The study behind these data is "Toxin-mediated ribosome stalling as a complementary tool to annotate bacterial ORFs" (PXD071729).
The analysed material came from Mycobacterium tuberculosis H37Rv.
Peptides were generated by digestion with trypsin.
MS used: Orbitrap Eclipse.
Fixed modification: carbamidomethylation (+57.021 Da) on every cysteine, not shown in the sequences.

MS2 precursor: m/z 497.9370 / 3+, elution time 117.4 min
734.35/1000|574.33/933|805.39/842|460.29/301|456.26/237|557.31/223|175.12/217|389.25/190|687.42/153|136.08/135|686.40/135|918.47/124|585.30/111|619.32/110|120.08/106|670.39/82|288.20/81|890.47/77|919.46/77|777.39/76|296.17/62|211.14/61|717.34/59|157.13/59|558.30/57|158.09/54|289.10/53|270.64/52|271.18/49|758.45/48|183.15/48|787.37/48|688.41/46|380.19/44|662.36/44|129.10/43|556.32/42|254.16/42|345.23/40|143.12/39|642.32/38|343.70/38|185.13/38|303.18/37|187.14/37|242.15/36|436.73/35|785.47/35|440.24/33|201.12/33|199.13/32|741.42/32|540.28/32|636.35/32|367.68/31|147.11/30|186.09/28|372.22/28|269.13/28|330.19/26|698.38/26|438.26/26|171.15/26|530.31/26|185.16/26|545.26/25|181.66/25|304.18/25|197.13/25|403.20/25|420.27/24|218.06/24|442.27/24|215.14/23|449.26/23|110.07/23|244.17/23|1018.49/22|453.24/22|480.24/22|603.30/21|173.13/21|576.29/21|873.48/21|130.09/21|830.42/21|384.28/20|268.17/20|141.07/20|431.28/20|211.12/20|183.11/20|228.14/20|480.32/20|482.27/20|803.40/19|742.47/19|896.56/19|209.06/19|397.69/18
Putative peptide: ARLDYDALNATLR, probability 0.99
Modifications: none
Monoisotopic mass: 1490.7841 Da
Precursor mass error: +3.4 ppm
Explained intensity: 70%
Bond coverage: 10 of 12
Precursor neutral mass: 1490.789 Da
Order not shown by the fragments: A1-L3
Fragment assignments: 175.12 is y1, 288.20 is y2, 389.25 is y3, 460.29 is y4, 574.33 is y5, 687.42 is y6, 758.45 is y7, 873.48 is y8, 576.29 is y10²⁺, 456.26 is b4, 619.32 is b5, 734.35 is b6, 367.68 is b6²⁺, 805.39 is b7, 403.20 is b7²⁺, 918.47 is b8, 158.09 is y1-NH3, 271.18 is y2-NH3, 372.22 is y3-NH3, 442.27 is y4-H2O, 556.32 is y5-H2O, 557.31 is y5-NH3, 670.39 is y6-NH3, 741.42 is y7-NH3, 211.12 is b2-NH3, 787.37 is b7-H2O, 777.39 is a7, 890.47 is a8, 157.13 is internal-AL-CO, 185.13 is internal-AL, 186.09 is internal-NA, 187.14 is internal-TL-CO, 197.13 is internal-TL-H2O, 215.14 is internal-TL, 136.08 is imm. Y